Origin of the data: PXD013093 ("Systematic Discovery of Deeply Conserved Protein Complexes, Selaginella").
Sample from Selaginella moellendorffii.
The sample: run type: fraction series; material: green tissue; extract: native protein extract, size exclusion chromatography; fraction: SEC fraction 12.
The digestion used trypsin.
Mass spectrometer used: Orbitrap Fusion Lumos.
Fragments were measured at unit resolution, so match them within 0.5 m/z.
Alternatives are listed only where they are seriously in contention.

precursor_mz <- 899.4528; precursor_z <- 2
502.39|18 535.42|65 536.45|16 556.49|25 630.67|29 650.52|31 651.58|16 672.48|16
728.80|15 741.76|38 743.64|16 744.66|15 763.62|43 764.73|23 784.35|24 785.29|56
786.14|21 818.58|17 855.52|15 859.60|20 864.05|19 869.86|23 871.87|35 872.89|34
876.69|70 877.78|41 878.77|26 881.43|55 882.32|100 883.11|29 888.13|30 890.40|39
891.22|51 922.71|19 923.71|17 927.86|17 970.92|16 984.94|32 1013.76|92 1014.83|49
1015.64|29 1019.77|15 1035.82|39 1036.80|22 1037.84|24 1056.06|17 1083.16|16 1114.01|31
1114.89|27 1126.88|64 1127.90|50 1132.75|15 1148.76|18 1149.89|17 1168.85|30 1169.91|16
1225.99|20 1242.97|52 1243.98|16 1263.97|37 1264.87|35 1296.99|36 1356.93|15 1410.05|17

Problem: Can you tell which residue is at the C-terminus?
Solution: Arginine (R)

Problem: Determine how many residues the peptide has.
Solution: 16 residues in total.

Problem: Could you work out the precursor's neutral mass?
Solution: Taking the proton mass 1.00728 off the m/z and then multiplying by 2 gives 1796.891 Da.

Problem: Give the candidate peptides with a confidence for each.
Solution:
#1 NDLDDVLHLIDSSVSR, 0.99

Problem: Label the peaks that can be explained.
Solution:
| m/z | ion |
|---|---|
| 1013.76 | y9+ |
| 876.69 | y8+ |
| 535.42 | y5+ |
| 1126.88 | y10+ |
| 1127.90 | y10+ isotope |
| 1014.83 | y9+ isotope |
| 763.62 | y7+ |
| 877.78 | y8+ isotope |
| 890.40 | p-H2O++ |
| 1035.82 | b9+ |
| 1263.97 | b11+ |
| 1264.87 | b11+ isotope |
| 650.52 | y6+ |
| 556.49 | b5-NH3+ |
| 764.73 | y7+ isotope |
| 1036.80 | b9+ isotope |
| 859.60 | y8-NH3+ |
| 1225.99 | y11+ |
| 922.71 | b8+ |
| 1148.76 | b10+ |
| 651.58 | y6+ isotope |
| 672.48 | b6+ |
| 536.45 | y5+ isotope |
| 728.80 | y13++ |

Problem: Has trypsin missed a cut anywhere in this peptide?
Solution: No, none.

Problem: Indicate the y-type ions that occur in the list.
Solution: y5, y6, y7, y8, y9, y10, y11 and y13.